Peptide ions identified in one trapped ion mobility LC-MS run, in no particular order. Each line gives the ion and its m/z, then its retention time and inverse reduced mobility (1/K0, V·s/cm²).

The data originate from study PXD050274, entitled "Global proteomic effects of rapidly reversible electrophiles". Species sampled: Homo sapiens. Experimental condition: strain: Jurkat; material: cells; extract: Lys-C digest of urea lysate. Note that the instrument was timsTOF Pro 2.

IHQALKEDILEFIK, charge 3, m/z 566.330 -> 1/K0 0.849, RT 36.3 min
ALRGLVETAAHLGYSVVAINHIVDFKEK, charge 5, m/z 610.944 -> 1/K0 0.873, RT 43.5 min
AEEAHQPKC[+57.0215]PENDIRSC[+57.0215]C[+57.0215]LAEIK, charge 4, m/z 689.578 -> 1/K0 0.974, RT 23.6 min
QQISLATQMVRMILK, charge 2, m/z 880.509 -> 1/K0 1.199, RT 45.3 min
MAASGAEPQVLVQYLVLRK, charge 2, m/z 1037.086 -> 1/K0 1.265, RT 42.3 min
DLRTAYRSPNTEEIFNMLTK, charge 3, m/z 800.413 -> 1/K0 0.965, RT 40.4 min
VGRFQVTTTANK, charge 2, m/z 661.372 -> 1/K0 0.966, RT 19.7 min
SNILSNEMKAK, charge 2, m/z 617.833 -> 1/K0 0.970, RT 22.2 min
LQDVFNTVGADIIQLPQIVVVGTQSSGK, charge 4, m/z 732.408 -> 1/K0 0.982, RT 53.6 min
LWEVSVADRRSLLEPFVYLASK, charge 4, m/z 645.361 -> 1/K0 0.896, RT 45.6 min
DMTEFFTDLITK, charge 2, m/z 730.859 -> 1/K0 0.982, RT 52.5 min
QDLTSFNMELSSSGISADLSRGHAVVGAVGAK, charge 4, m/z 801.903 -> 1/K0 1.038, RT 39.1 min
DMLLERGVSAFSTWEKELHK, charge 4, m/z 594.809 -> 1/K0 0.842, RT 42.8 min
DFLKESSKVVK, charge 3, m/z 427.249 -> 1/K0 0.756, RT 22.9 min
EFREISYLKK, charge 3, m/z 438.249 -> 1/K0 0.729, RT 23.7 min
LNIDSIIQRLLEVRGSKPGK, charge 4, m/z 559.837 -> 1/K0 0.820, RT 44.8 min
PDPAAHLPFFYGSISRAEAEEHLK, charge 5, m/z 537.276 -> 1/K0 0.847, RT 36.1 min
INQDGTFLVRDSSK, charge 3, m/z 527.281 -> 1/K0 0.841, RT 24.5 min